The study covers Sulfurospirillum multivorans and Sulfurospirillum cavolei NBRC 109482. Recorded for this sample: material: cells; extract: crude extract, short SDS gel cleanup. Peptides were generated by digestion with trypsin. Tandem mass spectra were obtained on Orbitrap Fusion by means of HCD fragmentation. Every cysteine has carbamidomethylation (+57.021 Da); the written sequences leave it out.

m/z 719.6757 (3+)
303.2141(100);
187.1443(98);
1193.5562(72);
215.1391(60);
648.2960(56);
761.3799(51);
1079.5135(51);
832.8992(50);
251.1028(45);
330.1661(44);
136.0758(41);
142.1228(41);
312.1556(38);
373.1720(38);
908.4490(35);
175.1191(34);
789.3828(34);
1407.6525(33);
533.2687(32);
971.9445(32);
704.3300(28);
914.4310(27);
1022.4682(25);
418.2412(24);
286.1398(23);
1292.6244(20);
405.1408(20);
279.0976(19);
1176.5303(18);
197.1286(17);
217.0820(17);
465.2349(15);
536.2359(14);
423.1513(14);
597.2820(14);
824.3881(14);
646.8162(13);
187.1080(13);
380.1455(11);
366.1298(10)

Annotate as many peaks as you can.
y2 (303.21); a2 (187.14); y10 (1193.56); b2 (215.14); y5 (648.30); y6 (761.38); y9 (1079.51); y15(2+) (832.90); int(YS) (251.10); b3 (330.17); Y immonium (136.08); b3-H2O (312.16); int(SGID) (373.17); y7 (908.45); y1 (175.12); y14(2+) (789.38); y12 (1407.65); y4 (533.27); y17(2+) (971.94); y12(2+) (704.33); y16(2+) (914.43); y18(2+) (1022.47); y3 (418.24); int(GID) (286.14); y11 (1292.62); int(DY) (279.10); y10-NH3 (1176.53); b2-H2O (197.13); int(TD) (217.08); int(DYSG) (423.15); y10(2+) (597.28); y15-NH3(2+) (824.39); y11(2+) (646.82); int(TDY) (380.15); int(DYS) (366.13)

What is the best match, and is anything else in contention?
1. ITDYSGIDVNGNFIDDDKR 99%

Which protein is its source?
Protein TolB (SMUL_0692, A0AA86AJS5, Sulfurospirillum multivorans), residues 275 to 293.